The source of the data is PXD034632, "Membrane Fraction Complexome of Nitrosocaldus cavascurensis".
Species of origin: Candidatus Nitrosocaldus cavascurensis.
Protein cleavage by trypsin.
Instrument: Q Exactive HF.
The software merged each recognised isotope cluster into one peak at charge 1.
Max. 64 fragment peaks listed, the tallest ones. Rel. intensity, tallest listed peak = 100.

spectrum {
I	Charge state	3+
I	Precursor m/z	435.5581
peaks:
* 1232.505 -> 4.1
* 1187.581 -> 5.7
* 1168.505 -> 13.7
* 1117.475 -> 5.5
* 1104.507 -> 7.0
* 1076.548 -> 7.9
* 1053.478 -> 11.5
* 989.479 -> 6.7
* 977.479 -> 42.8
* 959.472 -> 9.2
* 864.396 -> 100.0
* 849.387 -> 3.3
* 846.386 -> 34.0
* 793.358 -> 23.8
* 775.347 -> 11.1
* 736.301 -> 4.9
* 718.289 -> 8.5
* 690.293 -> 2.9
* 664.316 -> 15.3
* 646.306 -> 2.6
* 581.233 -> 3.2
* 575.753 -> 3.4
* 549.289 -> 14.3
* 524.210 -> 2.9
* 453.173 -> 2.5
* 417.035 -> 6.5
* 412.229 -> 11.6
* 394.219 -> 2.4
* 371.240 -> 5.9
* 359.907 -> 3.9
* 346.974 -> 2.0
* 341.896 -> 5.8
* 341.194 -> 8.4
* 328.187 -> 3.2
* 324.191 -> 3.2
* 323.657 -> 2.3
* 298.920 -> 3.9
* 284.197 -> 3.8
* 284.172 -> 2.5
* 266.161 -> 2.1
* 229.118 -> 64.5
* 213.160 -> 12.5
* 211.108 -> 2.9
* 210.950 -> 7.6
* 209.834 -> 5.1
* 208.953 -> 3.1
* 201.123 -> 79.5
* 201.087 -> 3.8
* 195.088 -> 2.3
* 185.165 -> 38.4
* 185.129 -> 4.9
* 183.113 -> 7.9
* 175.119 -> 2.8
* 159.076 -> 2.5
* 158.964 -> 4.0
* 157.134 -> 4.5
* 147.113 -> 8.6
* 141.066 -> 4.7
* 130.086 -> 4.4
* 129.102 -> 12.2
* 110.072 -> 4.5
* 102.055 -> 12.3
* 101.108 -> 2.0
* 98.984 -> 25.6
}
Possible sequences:
- VEVIAEDHAGHK - 0.99
Mods: none | Mass error: +0.3 ppm | Matched intensity: 77% | Bonds covered: 10 of 11 | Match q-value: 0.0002 | From protein: Putative subtilase family protein (NCAV_0189, A0A2K5AP55) | Position in protein: 1730-1741 | Measured neutral mass: 1303.652 Da
Fragment annotation: 864.396 (y8) | 201.123 (a2) | 229.118 (b2) | 977.479 (y9) | 185.165 (internal-VI-CO) | 846.386 (y8-H2O) | 793.358 (y7) | 664.316 (y6) | 549.289 (y5) | 213.160 (internal-VI) | 102.055 (Imm-E) | 129.102 (y1-H2O) | 412.229 (y4) | 775.347 (y7-H2O) | 959.472 (y9-H2O) | 147.113 (y1) | 341.194 (y3) | 1076.548 (y10) | 1187.581 (y11-H2O) | 185.129 (internal-IA) | 157.134 (internal-IA-CO) | 110.072 (Imm-H) | 130.086 (y1-NH3) | 284.197 (internal-VIA) | 201.087 (internal-AE) | 328.187 (b3) | 211.108 (b2-H2O) | 646.306 (y6-H2O) | 453.173 (internal-AEDH) | 284.172 (y2) | 394.219 (y4-H2O) | 323.657 (y6-H2O²⁺) | 195.088 (internal-GH) | 266.161 (y2-H2O) | 101.108 (Imm-K)